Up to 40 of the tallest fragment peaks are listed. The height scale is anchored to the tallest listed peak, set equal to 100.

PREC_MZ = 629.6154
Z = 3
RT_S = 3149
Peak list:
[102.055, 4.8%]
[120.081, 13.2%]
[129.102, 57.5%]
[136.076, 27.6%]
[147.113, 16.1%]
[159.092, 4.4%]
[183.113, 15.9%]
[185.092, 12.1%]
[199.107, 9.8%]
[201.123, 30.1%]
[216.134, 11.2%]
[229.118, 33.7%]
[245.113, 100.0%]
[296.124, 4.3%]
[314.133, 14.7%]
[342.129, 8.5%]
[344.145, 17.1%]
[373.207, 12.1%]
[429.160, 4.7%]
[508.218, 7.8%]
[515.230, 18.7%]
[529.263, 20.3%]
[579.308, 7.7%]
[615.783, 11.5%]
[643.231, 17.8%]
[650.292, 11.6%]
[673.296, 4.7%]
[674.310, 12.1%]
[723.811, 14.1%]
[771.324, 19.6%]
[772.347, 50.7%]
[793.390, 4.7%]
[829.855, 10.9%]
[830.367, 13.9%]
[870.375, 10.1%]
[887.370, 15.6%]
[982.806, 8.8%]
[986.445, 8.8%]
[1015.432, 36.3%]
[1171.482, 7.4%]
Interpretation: IDDPTDSKPEDWDKPE
Assignment confidence: very strong, 99%
Modified residues: none
Calculated mass: 1885.8218 Da
Explained intensity: 71%
Protein: Calreticulin (CALR, P27797)
Species: Homo sapiens
Precursor neutral mass: 1885.824 Da
Order not shown by the fragments: S7-K8, P9-D11, W12-D13
Peak identities: 245.113 -> y2+; 772.347 -> y13++; 1015.432 -> y8+; 229.118 -> b2+; 201.123 -> a2+; 529.263 -> PTDSK internal; 771.324 -> y6-H2O+; 515.230 -> y13+++; 643.231 -> PEDWD internal; 344.145 -> b3+; 887.370 -> y15++; 314.133 -> DPT internal; 723.811 -> y12++; 373.207 -> y3+; 674.310 -> y5+; 615.783 -> y10++; 216.134 -> SK internal; 829.855 -> y14++; 870.375 -> b15++; 199.107 -> PT internal; 342.129 -> PED internal; 508.218 -> y8++; 102.055 -> E immonium; 429.160 -> DDPT internal; 673.296 -> y11++; 159.092 -> W immonium; 296.124 -> DPT-H2O internal

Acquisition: The biological source of the sample is Homo sapiens. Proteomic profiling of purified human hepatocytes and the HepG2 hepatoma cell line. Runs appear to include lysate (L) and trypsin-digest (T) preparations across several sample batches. Sample conditions: method: Q Exactive, LC-MS/MS. MS/MS fragmentation: HCD.